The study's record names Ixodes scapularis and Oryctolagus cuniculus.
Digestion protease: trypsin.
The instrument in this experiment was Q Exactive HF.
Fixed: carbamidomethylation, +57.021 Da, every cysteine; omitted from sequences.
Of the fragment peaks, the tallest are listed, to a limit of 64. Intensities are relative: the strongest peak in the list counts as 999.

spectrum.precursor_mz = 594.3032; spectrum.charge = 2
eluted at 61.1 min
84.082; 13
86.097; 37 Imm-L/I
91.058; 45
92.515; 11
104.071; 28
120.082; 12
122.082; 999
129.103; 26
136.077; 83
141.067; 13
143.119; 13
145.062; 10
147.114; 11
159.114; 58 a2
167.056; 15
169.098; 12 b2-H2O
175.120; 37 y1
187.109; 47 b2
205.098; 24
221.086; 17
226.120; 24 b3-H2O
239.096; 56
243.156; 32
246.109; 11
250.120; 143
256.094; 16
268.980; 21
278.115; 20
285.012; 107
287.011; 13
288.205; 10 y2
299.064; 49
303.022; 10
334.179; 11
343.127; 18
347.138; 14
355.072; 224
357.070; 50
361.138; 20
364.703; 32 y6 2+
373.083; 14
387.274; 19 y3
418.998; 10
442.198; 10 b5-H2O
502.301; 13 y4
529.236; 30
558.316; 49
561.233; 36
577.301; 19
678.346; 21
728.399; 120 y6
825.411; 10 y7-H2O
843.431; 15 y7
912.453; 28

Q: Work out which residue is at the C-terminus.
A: Arginine (R)

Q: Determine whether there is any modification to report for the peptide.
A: Negative.

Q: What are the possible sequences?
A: VSGTDPEDVIR (confidence 99%)

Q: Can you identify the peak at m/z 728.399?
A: m/z 728.399: y6, the last 6 residues (PEDVIR), charge 1+.

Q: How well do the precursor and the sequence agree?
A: Calculation gives m/z 594.2988, hence an error of +7.5 ppm.

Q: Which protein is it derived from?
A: Myosin regulatory light chain, putative (IscW_ISCW002026, B7PAY0, Ixodes scapularis), residues 124 to 134; the same sequence is also encoded elsewhere (other genes: 5).